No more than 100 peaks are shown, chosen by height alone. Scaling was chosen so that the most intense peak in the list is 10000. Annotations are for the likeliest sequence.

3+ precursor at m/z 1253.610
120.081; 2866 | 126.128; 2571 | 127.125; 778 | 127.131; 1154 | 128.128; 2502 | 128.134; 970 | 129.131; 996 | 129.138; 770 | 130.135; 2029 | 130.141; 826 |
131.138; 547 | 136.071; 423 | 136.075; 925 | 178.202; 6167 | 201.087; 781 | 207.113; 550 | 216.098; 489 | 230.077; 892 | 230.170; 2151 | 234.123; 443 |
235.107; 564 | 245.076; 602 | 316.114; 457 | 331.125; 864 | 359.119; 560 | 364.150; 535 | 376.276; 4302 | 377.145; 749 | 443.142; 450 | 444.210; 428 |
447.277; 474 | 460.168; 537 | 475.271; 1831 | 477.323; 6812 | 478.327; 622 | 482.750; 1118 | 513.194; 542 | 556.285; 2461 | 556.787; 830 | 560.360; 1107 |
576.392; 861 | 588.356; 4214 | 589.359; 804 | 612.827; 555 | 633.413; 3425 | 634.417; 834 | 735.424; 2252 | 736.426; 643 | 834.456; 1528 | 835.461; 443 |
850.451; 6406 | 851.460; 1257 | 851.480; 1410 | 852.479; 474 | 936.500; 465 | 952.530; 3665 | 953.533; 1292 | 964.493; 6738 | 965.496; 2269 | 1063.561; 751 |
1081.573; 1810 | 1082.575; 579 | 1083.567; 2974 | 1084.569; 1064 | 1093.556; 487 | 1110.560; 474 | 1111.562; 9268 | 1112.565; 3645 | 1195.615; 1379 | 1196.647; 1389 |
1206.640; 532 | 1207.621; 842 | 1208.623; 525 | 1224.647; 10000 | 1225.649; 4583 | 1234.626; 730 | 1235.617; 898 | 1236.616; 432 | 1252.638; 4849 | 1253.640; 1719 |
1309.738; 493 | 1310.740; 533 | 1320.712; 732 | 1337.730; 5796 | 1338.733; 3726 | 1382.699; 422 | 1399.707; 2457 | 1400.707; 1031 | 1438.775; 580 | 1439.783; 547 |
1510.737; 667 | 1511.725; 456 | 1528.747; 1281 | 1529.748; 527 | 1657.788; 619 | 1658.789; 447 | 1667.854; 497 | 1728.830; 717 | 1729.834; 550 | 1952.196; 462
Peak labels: 376.276 is y1; 477.323 is y2; 576.392 is y3; 633.413 is y4; 851.480 is y5; 952.530 is y6; 1081.573 is y7; 1195.615 is y8; 1399.707 is y10; 1528.747 is y11; 1657.788 is y12; 1728.830 is y13; 475.271 is b3; 588.356 is b4; 735.424 is b5; 850.451 is b6; 964.493 is b7; 1111.562 is b8; 1224.647 is b9; 1337.730 is b10; 1438.775 is b11; 1667.854 is b13; 834.456 is y5-NH3; 1063.561 is y7-H2O; 1234.626 is y9-H2O; 1235.617 is y9-NH3; 1510.737 is y11-H2O; 1093.556 is b8-H2O; 1206.640 is b9-H2O; 1207.621 is b9-NH3; 1320.712 is b10-NH3; 447.277 is a3; 560.360 is a4; 936.500 is a7; 1083.567 is a8; 1196.647 is a9; 1309.738 is a10; 201.087 is int. EA; 207.113 is int. AY-CO; 216.098 is int. TN; 230.077 is int. DN; 235.107 is int. AY; 245.076 is int. DE; 316.114 is int. DEA; 331.125 is int. TND; 359.119 is int. NDE; 364.150 is int. EAY; 377.145 is int. FDN; 444.210 is int. ITND; 460.168 is int. TNDE; 120.081 is immonium F; 136.075 is immonium Y; 230.170 is intact tag; 126.128 is tag reporter; 127.125 is tag reporter; 127.131 is tag reporter; 128.128 is tag reporter; 128.134 is tag reporter; 129.131 is tag reporter; 129.138 is tag reporter; 130.135 is tag reporter; 130.141 is tag reporter; 131.138 is tag reporter; 478.327 is y2 isotope; 589.359 is b4 isotope; 634.417 is y4 isotope; 736.426 is b5 isotope; 835.461 is y5-NH3 isotope; 851.460 is b6 isotope; 852.479 is y5 isotope; 953.533 is y6 isotope; 965.496 is b7 isotope; 1082.575 is y7 isotope; 1084.569 is a8 isotope; 1112.565 is b8 isotope; 1208.623 is b9-NH3 isotope; 1225.649 is b9 isotope; 1236.616 is y9-NH3 isotope; 1310.740 is a10 isotope; 1338.733 is b10 isotope; 1400.707 is y10 isotope; 1439.783 is b11 isotope; 1529.748 is y11 isotope; 1658.789 is y12 isotope; 1729.834 is y13 isotope
Plausible peptides:
- [TMT6plex]-SGTIFDNFLITNDEAYAEEFGNETW[Dioxidation]GVTK[TMT6plex] | fairly high
Modified residues: a TMT 6/10/11-plex tag on the N-terminus, dioxidation on W25 and a TMT 6/10/11-plex tag on K29
Chemical formula: C163[13C]8H250N36[15N]2O57
Monoisotopic mass: 3757.8041 Da
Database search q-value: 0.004
Observed mass: 3757.808 Da
Order taken from the database: S1-T3, N12-D13, E14-Y16, F20-G21

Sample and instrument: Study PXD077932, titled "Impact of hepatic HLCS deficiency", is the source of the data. The sample under study is from Mus musculus. Recorded for this sample: run type: fraction series; material: liver; genotype: Hlcs floxed; time: 24 h fasted; tmt mix: eGFP-injected control and iCre-injected Hlcs liver knockout; fraction: 7. Proteins were cut into peptides with trypsin. The peptide ions were fragmented by HCD; the mass spectrometer was Orbitrap Fusion Lumos.